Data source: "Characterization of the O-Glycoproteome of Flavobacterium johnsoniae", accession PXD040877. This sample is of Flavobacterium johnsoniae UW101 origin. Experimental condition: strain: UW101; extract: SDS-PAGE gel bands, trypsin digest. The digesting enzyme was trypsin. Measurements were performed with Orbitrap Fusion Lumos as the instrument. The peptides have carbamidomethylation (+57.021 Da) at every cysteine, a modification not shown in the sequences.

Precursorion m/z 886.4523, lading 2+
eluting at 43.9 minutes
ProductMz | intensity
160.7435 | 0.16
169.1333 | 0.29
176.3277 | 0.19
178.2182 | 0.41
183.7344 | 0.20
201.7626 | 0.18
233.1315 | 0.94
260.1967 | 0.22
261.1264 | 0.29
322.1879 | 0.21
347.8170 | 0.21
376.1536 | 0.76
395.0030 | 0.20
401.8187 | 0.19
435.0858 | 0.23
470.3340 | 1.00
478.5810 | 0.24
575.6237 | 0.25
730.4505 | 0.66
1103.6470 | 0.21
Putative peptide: M[Oxidation]IDFIYQDPYPILK
Chance of being right: 0.90
Mods: oxidation on M1
Elemental formula: C85H126N16O23S
Calculated mass: 1770.8902 Da
Precursor error: -0.1 ppm
Matched intensity: 55%
Bonds covered: 5 of 13
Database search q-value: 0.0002
From protein: Fumarate hydratase class I (Fjoh_0881, A5FLK6)
Protein positions: 1-14
Protein's organism: Flavobacterium johnsoniae
Residues whose order the peaks leave open: M1-I2, F4-D8, P9-Y10, P11-I12, L13-K14
Labelled peaks: 260.1967: y2, 470.3340: y4, 730.4505: y6, 261.1264: b2, 376.1536: b3, 233.1315: a2